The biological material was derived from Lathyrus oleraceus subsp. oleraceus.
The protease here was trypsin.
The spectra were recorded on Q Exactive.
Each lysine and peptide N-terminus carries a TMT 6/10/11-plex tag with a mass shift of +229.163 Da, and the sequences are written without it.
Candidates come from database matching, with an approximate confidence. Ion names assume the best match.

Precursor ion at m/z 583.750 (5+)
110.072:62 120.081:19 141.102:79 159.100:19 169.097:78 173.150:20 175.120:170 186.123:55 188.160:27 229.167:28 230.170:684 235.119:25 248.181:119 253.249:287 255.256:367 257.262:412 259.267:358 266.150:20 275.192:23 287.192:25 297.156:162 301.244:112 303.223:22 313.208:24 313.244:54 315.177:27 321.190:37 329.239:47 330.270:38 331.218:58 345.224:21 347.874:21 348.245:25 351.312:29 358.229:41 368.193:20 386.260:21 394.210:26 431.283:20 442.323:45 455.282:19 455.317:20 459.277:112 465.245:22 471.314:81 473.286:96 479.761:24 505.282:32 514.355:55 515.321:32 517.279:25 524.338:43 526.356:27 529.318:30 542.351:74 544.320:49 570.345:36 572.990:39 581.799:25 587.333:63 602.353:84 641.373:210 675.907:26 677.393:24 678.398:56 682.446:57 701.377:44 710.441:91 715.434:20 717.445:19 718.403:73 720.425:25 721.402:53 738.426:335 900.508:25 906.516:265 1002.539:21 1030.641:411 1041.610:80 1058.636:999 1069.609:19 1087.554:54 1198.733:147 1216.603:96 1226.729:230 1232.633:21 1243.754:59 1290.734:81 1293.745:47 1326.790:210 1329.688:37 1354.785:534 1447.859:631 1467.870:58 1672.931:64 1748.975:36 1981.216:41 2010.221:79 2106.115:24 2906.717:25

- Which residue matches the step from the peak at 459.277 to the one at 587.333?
  The step is 128.056; glutamine (Q) has residue mass 128.059 and matches it.

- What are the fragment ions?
  175.120  y1
345.224  y3
473.286  y4
544.320  y5
641.373  y6
321.190  y6(2+)
738.426  y7
906.516  y9
675.907  y11(2+)
1447.859  y12
331.218  b1
459.277  b2
587.333  b3
701.377  b4
1058.636  b5
1226.729  b7
1354.785  b8
1467.870  b9
721.402  y7-NH3
715.434  y12-H2O(2+)
1041.610  b5-NH3
303.223  a1
431.283  a2
1030.641  a5
1198.733  a7
1326.790  a8
141.102  PA-CO internal
169.097  PA internal
266.150  PAP internal
297.156  PAQ internal
368.193  PAQA internal
394.210  PPAQ internal
455.317  KP internal
465.245  PPAQA internal
524.338  PSK-H2O internal
526.356  KPA internal
542.351  PSK internal
710.441  PSKPA internal
230.170  intact tag

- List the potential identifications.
  - TQQNKPAQLPSKPAPPAQAVR | 0.99

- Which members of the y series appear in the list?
  y1, y3, y4, y5, y6, y7, y9, y11 and y12.